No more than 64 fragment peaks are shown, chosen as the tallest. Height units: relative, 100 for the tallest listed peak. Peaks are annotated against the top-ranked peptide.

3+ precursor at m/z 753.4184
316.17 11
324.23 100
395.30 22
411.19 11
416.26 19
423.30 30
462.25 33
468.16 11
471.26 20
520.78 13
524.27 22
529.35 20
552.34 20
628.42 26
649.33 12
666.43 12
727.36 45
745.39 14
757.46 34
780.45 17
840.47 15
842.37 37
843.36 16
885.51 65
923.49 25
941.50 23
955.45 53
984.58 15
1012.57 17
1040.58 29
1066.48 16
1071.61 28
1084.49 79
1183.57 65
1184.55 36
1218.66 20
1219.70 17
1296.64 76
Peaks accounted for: {"y(4)": 416.26, "y(5)": 529.35, "y(6)": 628.42, "y(7)": 757.46, "y(8)": 885.51, "y(9)": 984.58, "y(10)": 1071.61, "b(8)": 840.47, "b(9)": 941.50, "b(9)++": 471.26, "b(10)": 1040.58, "b(10)++": 520.78, "b(9)-H2O": 923.49, "b(9)-H2O++": 462.25}
Putative IDs:
1. VRVDAGEITVFSVQEVLAAVR - 0.99
Modifications: none | Molecular formula: C100H168N28O31 | Monoisotopic mass: 2257.2430 Da | Precursor mass error: -4.3 ppm | Share of listed intensity explained: 32% | Bond coverage: 10 of 20 | Protein match: DNA gyrase subunit B (gyrB, Q1DFM8) | Protein positions: 718-738 | Organism: Myxococcus xanthus | Observed mass: 2257.233 Da | Stretches of unproven order: V1-I8, A18-R21

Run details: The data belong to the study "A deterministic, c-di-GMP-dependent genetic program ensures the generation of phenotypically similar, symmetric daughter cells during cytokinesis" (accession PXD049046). Species sampled: Myxococcus xanthus. The study asks how the diguanylate cyclase DmxA is recruited to the cell division site in Myxococcus xanthus and how its cytokinesis-timed c-di-GMP burst yields phenotypically similar daughter cells. Proximity labelling with miniTurbo-tagged baits (DmxA, FtsK) versus an sfGFP-miniTurbo control was used in cephalexin-treated cells to find divisome partners. Conditions of this sample: material: cells; treatment: biotin 100 µM and cephalexin 35 µg/ml; time: 4 h; medium: 1% CTT liquid medium; extract: streptavidin enrichment of biotinylated proteins, on-bead tryptic digest. Peptides were generated by digestion with trypsin. Tandem mass spectra were obtained on Orbitrap Exploris 480 by means of HCD fragmentation.